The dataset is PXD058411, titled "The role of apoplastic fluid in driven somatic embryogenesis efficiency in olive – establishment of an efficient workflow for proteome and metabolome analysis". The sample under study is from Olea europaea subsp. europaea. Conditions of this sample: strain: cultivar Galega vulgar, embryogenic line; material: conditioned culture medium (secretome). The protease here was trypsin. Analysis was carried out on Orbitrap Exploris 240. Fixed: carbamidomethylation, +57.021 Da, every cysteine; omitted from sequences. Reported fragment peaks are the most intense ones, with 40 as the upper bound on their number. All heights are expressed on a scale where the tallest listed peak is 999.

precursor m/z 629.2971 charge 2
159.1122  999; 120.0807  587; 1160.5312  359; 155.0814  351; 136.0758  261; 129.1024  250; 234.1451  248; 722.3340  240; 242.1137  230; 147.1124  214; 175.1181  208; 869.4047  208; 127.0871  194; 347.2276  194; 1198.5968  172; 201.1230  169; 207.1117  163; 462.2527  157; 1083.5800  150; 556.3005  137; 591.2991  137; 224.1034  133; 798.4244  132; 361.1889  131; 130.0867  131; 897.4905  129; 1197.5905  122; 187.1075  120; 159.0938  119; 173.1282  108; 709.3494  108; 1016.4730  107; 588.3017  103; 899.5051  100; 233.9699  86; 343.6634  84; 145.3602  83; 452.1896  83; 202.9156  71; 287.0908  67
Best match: PGSFFMEDLSK, near certain
PTMs: none; Elemental formula: C57H84N12O18S; Calculated monoisotopic mass: 1256.5747 Da; Backbone bonds with an ion: 10 of 10; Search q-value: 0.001; Source protein: Salicylic acid-binding 2 (OLEA9_A038228, A0A8S0U4K2); Residues: 180-190; Organism: Olea europaea; Neutral mass: 1256.580 Da
Annotation:
- F immonium, 120.0807
- a2, 127.0871
- y1-H2O, 129.1024
- y1-NH3, 130.0867
- y1, 147.1124
- b2, 155.0814
- int(LS-CO), 173.1282
- int(LS), 201.1230
- b3-H2O, 224.1034
- y2, 234.1451
- b3, 242.1137
- y3, 347.2276
- y4, 462.2527
- y5, 591.2991
- y6, 722.3340
- y7, 869.4047
- y8, 1016.4730
- y10, 1160.5312